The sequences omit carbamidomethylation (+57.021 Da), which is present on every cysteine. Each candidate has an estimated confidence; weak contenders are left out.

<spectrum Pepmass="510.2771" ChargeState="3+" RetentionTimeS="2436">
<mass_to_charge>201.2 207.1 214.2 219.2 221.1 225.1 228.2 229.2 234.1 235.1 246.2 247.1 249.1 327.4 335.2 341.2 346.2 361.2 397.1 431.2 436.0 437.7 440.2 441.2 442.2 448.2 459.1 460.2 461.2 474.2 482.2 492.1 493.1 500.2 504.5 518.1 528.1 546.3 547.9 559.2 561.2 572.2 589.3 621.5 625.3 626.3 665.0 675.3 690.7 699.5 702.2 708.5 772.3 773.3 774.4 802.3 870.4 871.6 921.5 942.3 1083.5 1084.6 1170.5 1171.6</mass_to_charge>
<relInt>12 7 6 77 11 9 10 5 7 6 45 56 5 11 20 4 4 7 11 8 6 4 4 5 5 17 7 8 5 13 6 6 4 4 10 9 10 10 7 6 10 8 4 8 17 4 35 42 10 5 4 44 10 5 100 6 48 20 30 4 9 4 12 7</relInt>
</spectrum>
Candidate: LSSFSHPALDLDVK [highly likely, 90%]
Theoretical neutral mass: 1527.7933 Da
Error: +10.6 ppm
Cleavages seen: 10 of 13
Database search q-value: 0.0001
Neutral mass: 1527.809 Da
Residues whose order the peaks leave open: S5-H6, P7-A8, V13-K14
Annotated peaks:
- b2, 201.2
- y2-18, 228.2
- y2, 246.2
- y3, 361.2
- y8^2, 436.0
- y4, 474.2
- b10^2, 528.1
- y10^2, 547.9
- y5-17, 572.2
- y5, 589.3
- y11^2, 621.5
- y12^2, 665.0
- y6, 702.2
- y13^2, 708.5
- y8, 870.4
- y8 M+1, 871.6

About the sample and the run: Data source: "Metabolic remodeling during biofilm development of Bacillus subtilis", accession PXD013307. Sample source (organism): Bacillus subtilis subsp. subtilis NCIB 3610 = ATCC 6051 = DSM 10. Digestion of the proteins employed trypsin. These are HCD spectra. Fragment tolerance: 0.5 m/z.